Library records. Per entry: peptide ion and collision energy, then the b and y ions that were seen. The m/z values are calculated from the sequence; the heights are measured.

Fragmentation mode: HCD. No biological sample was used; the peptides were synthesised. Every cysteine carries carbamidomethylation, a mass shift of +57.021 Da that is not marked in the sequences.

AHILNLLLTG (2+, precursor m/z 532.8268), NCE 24
888.567: 73 "b8"
775.482: 87 "b7"
662.398: 42 "b6"
549.314: 6 "b5"
516.339: 1 "y5"
495.311: 46 "b9(2+)"
444.787: 32 "b8(2+)"
435.271: 3 "b4"
403.255: 2 "y4"
388.245: 40 "b7(2+)"
331.703: 6 "b6(2+)"
322.187: 6 "b3"
290.171: 19 "y3"
209.103: 9 "b2"
177.087: 100 "y2"

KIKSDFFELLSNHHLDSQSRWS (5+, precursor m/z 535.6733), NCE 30
995.520: 3 "b8"
978.472: 4 "y16(2+)"
978.464: 4 "y8"
840.416: 4 "y14(2+)"
750.353: 8 "y6"
727.332: 23 "y12(2+)"
683.816: 4 "y11(2+)"
671.346: 11 "b17(3+)"
663.321: 6 "y5"
642.335: 5 "b16(3+)"
626.794: 4 "y10(2+)"
560.613: 4 "y14(3+)"
554.805: 12 "b9(2+)"
535.262: 100 "y4"
522.918: 3 "y13(3+)"
498.263: 15 "b8(2+)"
448.230: 5 "y3"
433.742: 4 "b7(2+)"
360.208: 3 "b6(2+)"
292.129: 3 "y2"
286.674: 4 "b5(2+)"
242.186: 5 "b2"
106.050: 34 "y1"

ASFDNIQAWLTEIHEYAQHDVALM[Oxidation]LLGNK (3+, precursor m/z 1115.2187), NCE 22
1462.242: 9 "y25(2+)"
1405.221: 13 "y24(2+)"
1354.715: 5 "y12"
1348.679: 100 "y23(2+)"
1284.649: 66 "y22(2+)"
1249.131: 63 "y21(2+)"
1235.077: 7 "b21(2+)"
1226.656: 6 "y11"
1185.543: 9 "b20(2+)"
1156.091: 62 "y20(2+)"
1128.029: 6 "b19(2+)"
1099.549: 61 "y19(2+)"
1089.597: 7 "y10"
1059.500: 7 "b18(2+)"
1049.025: 24 "y18(2+)"
1033.474: 20 "b9"
984.504: 22 "y17(2+)"
974.570: 4 "y9"
927.962: 20 "y16(2+)"
875.502: 4 "y8"
859.433: 5 "y15(2+)"
847.394: 26 "b8"
794.911: 11 "y14(2+)"
776.357: 17 "b7"
691.381: 5 "y6"
677.861: 5 "y12(2+)"
648.299: 52 "b6"
613.832: 8 "y11(2+)"
544.345: 4 "y5"
535.215: 19 "b5"
431.261: 6 "y4"
421.172: 8 "b4"
318.177: 12 "y3"
159.076: 3 "b2"

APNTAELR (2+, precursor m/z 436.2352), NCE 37
800.426: 9 "y7"
703.373: 100 "y6"
589.330: 64 "y5"
488.283: 39 "y4"
417.246: 26 "y3"
400.717: 10 "y7(2+)"
384.188: 2 "b4"
295.169: 1 "y5(2+)"
288.203: 32 "y2"
283.140: 2 "b3"
175.119: 41 "y1"
169.097: 12 "b2"

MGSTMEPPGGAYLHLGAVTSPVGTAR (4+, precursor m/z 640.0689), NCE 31
1128.637: 4 "y12"
1015.553: 9 "y11"
961.018: 8 "y20(2+)"
958.532: 6 "y10"
912.492: 16 "y19(2+)"
835.887: 4 "b17(2+)"
809.409: 8 "y25(3+)"
788.426: 13 "y8"
771.425: 6 "y15(2+)"
687.378: 13 "y7"
641.015: 17 "y20(3+)"
637.232: 25 "b6"
600.346: 100 "y6"
576.313: 8 "y18(3+)"
508.189: 8 "b5"
503.294: 42 "y5"
404.225: 98 "y4"
377.149: 11 "b4"
347.204: 5 "y3"
344.193: 4 "y7(2+)"
300.677: 63 "y6(2+)"
276.101: 8 "b3"
189.069: 14 "b2"
175.119: 18 "y1"

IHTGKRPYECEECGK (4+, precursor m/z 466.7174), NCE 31
782.281: 22 "y6"
756.832: 7 "y12(2+)"
750.849: 7 "b12(2+)"
686.327: 18 "b11(2+)"
622.250: 45 "y5"
621.806: 24 "b10(2+)"
586.223: 25 "y9(2+)"
584.259: 20 "y14(3+)"
573.252: 6 "b14(3+)"
541.791: 52 "b9(2+)"
538.573: 12 "y13(3+)"
493.208: 100 "y4"
477.269: 11 "b8(2+)"
457.887: 12 "b11(3+)"
414.873: 20 "b10(3+)"
364.165: 94 "y3"
361.530: 18 "b9(3+)"
352.198: 36 "b3"
251.150: 95 "b2"
204.134: 47 "y2"
182.586: 4 "y3(2+)"
147.113: 34 "y1"

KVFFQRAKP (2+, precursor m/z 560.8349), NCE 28
1005.599: 11 "b8"
992.568: 16 "y8"
893.499: 49 "y7"
877.504: 11 "b7"
746.431: 13 "y6"
650.366: 2 "b5"
599.362: 5 "y5"
503.303: 100 "b8(2+)"
496.787: 5 "y8(2+)"
447.253: 11 "y7(2+)"
375.239: 3 "b3"
244.166: 4 "y2"
228.171: 11 "b2"
116.071: 22 "y1"

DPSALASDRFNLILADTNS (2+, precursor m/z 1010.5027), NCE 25
1584.838: 9 "b15"
1536.765: 6 "y14"
1513.801: 26 "b14"
1465.728: 6 "y13"
1400.717: 92 "b13"
1287.633: 58 "b12"
1174.549: 21 "b11"
1060.506: 15 "b10"
960.500: 9 "y9"
957.981: 10 "b18(2+)"
913.437: 15 "b9"
900.960: 60 "b17(2+)"
850.436: 28 "b16(2+)"
846.457: 9 "y8"
792.923: 39 "b15(2+)"
757.404: 65 "b14(2+)"
733.373: 37 "y7"
733.368: 37 "y13(2+)"
700.862: 99 "b13(2+)"
644.320: 98 "b12(2+)"
642.309: 7 "b7"
620.289: 100 "y6"
587.778: 22 "b11(2+)"
555.277: 39 "b6"
507.205: 51 "y5"
484.240: 42 "b5"
436.167: 33 "y4"
371.156: 23 "b4"
321.140: 38 "y3"
300.119: 11 "b3"
220.093: 37 "y2"
213.087: 5 "b2"
106.050: 5 "y1"

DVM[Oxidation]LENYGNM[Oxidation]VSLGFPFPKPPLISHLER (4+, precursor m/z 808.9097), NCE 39
1530.879: 13 "y13"
1433.826: 4 "y12"
1286.758: 37 "y11"
1189.705: 7 "y10"
1061.610: 96 "y9"
1017.580: 4 "y18(2+)"
968.046: 9 "y17(2+)"
964.557: 24 "y8"
924.530: 5 "y16(2+)"
881.371: 3 "b7"
867.988: 7 "y15(2+)"
867.505: 5 "y7"
765.943: 11 "y13(2+)"
754.421: 10 "y6"
718.308: 4 "b6"
717.417: 3 "y12(2+)"
643.883: 9 "y11(2+)"
641.337: 17 "y5"
604.265: 8 "b5"
554.305: 8 "y4"
531.309: 100 "y9(2+)"
482.782: 16 "y8(2+)"
475.222: 9 "b4"
417.246: 6 "y3"
362.138: 66 "b3"
322.191: 3 "y8(3+)"
304.162: 3 "y2"
215.103: 27 "b2"
175.119: 26 "y1"

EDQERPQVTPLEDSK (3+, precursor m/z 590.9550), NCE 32
1293.643: 2 "b11"
1113.579: 3 "y10"
1083.506: 3 "b9"
1016.526: 1 "y9"
982.459: 4 "b8"
888.467: 6 "y8"
883.390: 6 "b7"
821.408: 11 "y14(2+)"
789.399: 23 "y7"
763.894: 16 "y13(2+)"
699.865: 18 "y12(2+)"
688.351: 100 "y6"
658.279: 3 "b5"
635.344: 14 "y11(2+)"
591.298: 24 "y5"
557.293: 3 "y10(2+)"
542.257: 6 "b9(2+)"
491.733: 2 "b8(2+)"
478.214: 14 "y4"
442.199: 4 "b7(2+)"
395.203: 5 "y7(2+)"
373.135: 1 "b3"
349.172: 12 "y3"
344.679: 20 "y6(2+)"
245.077: 4 "b2"
234.145: 31 "y2"
147.113: 5 "y1"

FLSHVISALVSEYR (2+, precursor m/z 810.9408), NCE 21
1360.722: 14 "y12"
1136.631: 30 "y10"
1067.625: 14 "b10"
1037.563: 100 "y9"
924.479: 43 "y8"
837.446: 16 "y7"
784.435: 13 "b7"
766.409: 33 "y6"
737.407: 9 "y13(2+)"
697.403: 30 "b6"
680.865: 66 "y12(2+)"
653.325: 11 "y5"
637.349: 45 "y11(2+)"
584.319: 58 "b5"
554.257: 16 "y4"
485.251: 16 "b4"
467.225: 11 "y3"
338.182: 14 "y2"

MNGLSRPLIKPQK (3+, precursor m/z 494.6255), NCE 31
1066.673: 2 "y9"
823.540: 8 "y7"
675.914: 100 "y12(2+)"
618.893: 93 "y11(2+)"
613.403: 3 "y5"
590.382: 7 "y10(2+)"
533.840: 32 "y9(2+)"
500.319: 9 "y4"
490.324: 3 "y8(2+)"
412.274: 2 "y7(2+)"
372.224: 44 "y3"
303.112: 4 "b3"
275.171: 3 "y2"
246.091: 12 "b2"
147.113: 6 "y1"

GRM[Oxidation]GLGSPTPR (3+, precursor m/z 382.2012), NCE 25
675.324: 15 "b7"
614.326: 27 "y6"
588.292: 17 "b6"
557.304: 8 "y5"
531.271: 18 "b5"
470.272: 100 "y4"
437.216: 1 "b9(2+)"
418.187: 11 "b4"
386.692: 1 "b8(2+)"
373.219: 19 "y3"
361.165: 2 "b3"
338.166: 6 "b7(2+)"
307.666: 1 "y6(2+)"
294.650: 1 "b6(2+)"
279.156: 6 "y5(2+)"
272.172: 23 "y2"
266.139: 4 "b5(2+)"
235.640: 62 "y4(2+)"
214.130: 1 "b2"
209.597: 2 "b4(2+)"
187.113: 1 "y3(2+)"
181.086: 1 "b3(2+)"
175.119: 3 "y1"
136.589: 1 "y2(2+)"